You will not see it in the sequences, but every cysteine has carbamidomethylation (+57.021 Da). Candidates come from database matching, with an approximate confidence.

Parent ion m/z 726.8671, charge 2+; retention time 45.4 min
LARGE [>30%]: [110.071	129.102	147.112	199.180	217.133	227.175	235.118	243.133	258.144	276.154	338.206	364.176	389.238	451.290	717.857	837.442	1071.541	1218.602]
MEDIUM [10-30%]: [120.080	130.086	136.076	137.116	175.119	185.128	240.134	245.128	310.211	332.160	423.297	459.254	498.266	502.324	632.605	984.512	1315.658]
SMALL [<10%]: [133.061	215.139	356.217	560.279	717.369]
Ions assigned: 185.13 y1, 498.27 y4, 837.44 y7, 984.51 y8, 1071.54 y9, 1218.60 y10, 1315.66 y11, 235.12 b2, 364.18 b3-H2O, 717.86 prec-H2O++, 215.14 internal LE-CO, 217.13 internal PF-CO, 243.13 internal LE, 245.13 internal PF, 332.16 internal PFS, 110.07 imm H, 120.08 imm F
Peptide call: HPFSFPLENQAR[Label:13C(6)15N(4)], 99%
PTMs: a heavy SILAC label on R12
Calculated mass: 1451.7185 Da
Mass error: +0.8 ppm
Share of listed intensity explained: 53%
Cleavages seen: 7 of 11
From protein: Myb-binding protein 1A (MYBBP1A, Q9BQG0)
Position in protein: 499-510
Organism: Homo sapiens
Precursor neutral mass: 1451.720 Da

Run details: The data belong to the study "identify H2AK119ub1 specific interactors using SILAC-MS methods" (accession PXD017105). Species: Homo sapiens. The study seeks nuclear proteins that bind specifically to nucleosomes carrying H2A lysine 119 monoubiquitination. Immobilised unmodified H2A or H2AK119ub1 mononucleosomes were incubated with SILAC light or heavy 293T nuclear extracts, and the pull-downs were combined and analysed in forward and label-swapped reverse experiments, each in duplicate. Conditions of this sample: strain: HEK293T; material: nuclear extract pull-down; extract: mononucleosome pull-down, in-gel digest; bait: H2AK119ub1 mononucleosome and unmodified H2A mononucleosome mixed. Digestion was done with trypsin. Fragmentation was carried out by HCD, with Q Exactive as the instrument.